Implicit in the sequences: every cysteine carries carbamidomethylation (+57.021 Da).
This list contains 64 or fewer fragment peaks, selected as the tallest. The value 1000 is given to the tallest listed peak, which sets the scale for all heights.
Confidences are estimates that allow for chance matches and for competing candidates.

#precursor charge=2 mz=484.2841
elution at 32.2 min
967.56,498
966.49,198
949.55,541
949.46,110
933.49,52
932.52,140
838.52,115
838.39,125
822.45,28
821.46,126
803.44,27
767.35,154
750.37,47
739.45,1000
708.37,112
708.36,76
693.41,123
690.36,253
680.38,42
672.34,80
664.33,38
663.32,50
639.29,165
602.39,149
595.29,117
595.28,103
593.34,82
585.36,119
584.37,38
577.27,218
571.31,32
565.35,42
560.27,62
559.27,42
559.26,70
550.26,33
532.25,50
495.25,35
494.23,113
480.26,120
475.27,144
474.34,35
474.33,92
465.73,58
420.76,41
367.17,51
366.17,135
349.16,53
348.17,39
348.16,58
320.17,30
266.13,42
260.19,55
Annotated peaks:
260.19 → y2
266.13 → int HQ
348.16 → b3-H2O
366.17 → b3
367.17 → int HQT
474.33 → y4
475.27 → parent-H2O 2+
480.26 → int HQTL
494.23 → b4
577.27 → b5-H2O
584.37 → y5-H2O
585.36 → y5-NH3
595.29 → b5
602.39 → y5
680.38 → a6
690.36 → b6-H2O
708.37 → b6
739.45 → y6
803.44 → b7-H2O
821.46 → b7
838.52 → y7
967.56 → parent
Rank 1: EVHQTLLK (confidence 0.99)
Chemical formula: C43H74N12O13 | Share of listed intensity explained: 57% | Cleavages seen: 7 of 7 | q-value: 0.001 | Precursor neutral mass: 966.554 Da

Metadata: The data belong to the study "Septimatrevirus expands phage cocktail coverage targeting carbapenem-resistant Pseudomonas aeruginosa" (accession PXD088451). The protease here was trypsin. Data were collected on timsTOF HT.